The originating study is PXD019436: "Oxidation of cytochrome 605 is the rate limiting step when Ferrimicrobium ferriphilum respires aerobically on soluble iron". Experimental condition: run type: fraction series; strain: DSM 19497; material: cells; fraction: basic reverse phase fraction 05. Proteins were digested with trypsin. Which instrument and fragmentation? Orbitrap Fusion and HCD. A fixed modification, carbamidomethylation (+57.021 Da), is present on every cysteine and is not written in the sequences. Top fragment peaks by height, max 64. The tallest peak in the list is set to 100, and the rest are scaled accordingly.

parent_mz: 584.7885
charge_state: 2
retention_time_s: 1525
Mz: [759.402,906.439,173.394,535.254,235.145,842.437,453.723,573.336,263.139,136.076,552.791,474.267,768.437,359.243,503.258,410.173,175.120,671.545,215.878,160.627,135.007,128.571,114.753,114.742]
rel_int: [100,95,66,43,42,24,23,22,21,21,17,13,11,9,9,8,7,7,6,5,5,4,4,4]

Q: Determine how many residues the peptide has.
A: Residue count: 10.

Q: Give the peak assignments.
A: 175.120 -> y1+, 359.243 -> y3+, 474.267 -> y4+, 573.336 -> y5+, 759.402 -> y7+, 906.439 -> y8+, 453.723 -> y8++, 535.254 -> y9++, 263.139 -> b2+, 410.173 -> b3+, 842.437 -> y8-CH4SO+, 503.258 -> y9-CH4SO++, 235.145 -> a2+, 552.791 -> parent-CH4SO++, 136.076 -> imm. Y

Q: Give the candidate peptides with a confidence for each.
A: VYM[Oxidation]GEVDIAR
Probability correct: 0.99
Alternatives: none close